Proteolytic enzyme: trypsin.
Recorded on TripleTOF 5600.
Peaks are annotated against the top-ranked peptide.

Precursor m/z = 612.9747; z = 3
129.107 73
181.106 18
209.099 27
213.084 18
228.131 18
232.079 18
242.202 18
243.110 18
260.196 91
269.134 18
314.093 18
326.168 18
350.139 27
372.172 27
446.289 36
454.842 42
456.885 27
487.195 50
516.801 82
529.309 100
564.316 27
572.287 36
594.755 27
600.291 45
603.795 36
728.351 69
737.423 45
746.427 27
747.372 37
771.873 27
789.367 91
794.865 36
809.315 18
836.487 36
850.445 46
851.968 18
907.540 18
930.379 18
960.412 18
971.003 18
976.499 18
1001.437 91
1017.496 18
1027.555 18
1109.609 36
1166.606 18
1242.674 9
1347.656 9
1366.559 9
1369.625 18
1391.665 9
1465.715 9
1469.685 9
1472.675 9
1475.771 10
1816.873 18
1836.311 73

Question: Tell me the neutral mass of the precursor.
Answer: Result 1835.902 Da; calc: (m/z − 1.00728) × 3.

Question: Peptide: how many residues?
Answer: A total of 16 residues.

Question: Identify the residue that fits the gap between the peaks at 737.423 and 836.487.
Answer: Peak-to-peak difference 99.064; matches valine (V), residue mass 99.068.

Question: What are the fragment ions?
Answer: 260.20 = y2, 789.37 = b14^2, 1001.44 = b9, 487.20 = b4, 850.45 = y15^2, 737.42 = y6, 836.49 = y7, 209.10 = b2, 372.17 = b3, 181.11 = a2, 907.54 = y8, 930.38 = b8, 1391.67 = b12

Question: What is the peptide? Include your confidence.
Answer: HAYDIQSDAVYKADLK - confident

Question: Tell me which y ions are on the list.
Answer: y2, y6, y7, y8 and y15.